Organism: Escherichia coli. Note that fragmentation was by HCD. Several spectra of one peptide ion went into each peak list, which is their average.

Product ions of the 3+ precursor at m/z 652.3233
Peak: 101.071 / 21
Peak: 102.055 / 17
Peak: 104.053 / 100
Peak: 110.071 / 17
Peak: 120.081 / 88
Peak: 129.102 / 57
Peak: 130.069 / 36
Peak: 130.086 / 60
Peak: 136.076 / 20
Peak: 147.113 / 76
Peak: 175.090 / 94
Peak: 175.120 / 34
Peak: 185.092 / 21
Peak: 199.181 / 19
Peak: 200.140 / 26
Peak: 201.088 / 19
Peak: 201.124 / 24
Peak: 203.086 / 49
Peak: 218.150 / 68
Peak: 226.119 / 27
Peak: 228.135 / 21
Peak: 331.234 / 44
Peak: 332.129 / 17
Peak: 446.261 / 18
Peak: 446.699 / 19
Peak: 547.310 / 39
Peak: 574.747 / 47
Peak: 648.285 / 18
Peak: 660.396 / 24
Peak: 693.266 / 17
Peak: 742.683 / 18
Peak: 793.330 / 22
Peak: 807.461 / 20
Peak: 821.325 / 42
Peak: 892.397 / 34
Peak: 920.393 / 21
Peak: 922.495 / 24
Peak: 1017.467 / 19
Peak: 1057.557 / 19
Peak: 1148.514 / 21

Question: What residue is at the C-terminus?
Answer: Lysine, i.e. K.

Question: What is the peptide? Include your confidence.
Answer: {"MAENPQQVLDFLTDLAK + a sodium ion in place of a proton (+21.982 Da) (site open)": "99%"}

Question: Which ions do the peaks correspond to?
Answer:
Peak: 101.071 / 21 [immonium Q]
Peak: 102.055 / 17 [unassigned]
Peak: 104.053 / 100 [immonium M]
Peak: 110.071 / 17 [unassigned]
Peak: 120.081 / 88 [immonium F]
Peak: 129.102 / 57 [y1-H2O]
Peak: 130.069 / 36 [unassigned]
Peak: 130.086 / 60 [y1-NH3]
Peak: 136.076 / 20 [unassigned]
Peak: 147.113 / 76 [y1]
Peak: 175.090 / 94 [a2]
Peak: 175.120 / 34 [unassigned]
Peak: 185.092 / 21 [unassigned]
Peak: 199.181 / 19 [unassigned]
Peak: 200.140 / 26 [y2-H2O]
Peak: 201.088 / 19 [unassigned]
Peak: 201.124 / 24 [y2-NH3]
Peak: 203.086 / 49 [b2]
Peak: 218.150 / 68 [y2]
Peak: 226.119 / 27 [int(PQ)]
Peak: 228.135 / 21 [int(QV)]
Peak: 331.234 / 44 [y3]
Peak: 332.129 / 17 [unassigned]
Peak: 446.261 / 18 [y4]
Peak: 446.699 / 19 [unassigned]
Peak: 547.310 / 39 [y5]
Peak: 574.747 / 47 [unassigned]
Peak: 648.285 / 18 [unassigned]
Peak: 660.396 / 24 [y6]
Peak: 693.266 / 17 [b6]
Peak: 742.683 / 18 [unassigned]
Peak: 793.330 / 22 [a7]
Peak: 807.461 / 20 [y7]
Peak: 821.325 / 42 [b7]
Peak: 892.397 / 34 [a8]
Peak: 920.393 / 21 [b8]
Peak: 922.495 / 24 [y8]
Peak: 1017.467 / 19 [unassigned]
Peak: 1057.557 / 19 [unassigned]
Peak: 1148.514 / 21 [b10]

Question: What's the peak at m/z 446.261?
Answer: m/z 446.261 is identified as y4, representing the last 4 residues (DLAK), charge 1+.

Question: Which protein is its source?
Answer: Oligopeptidase A (prlC, P27298), residues 287 to 303.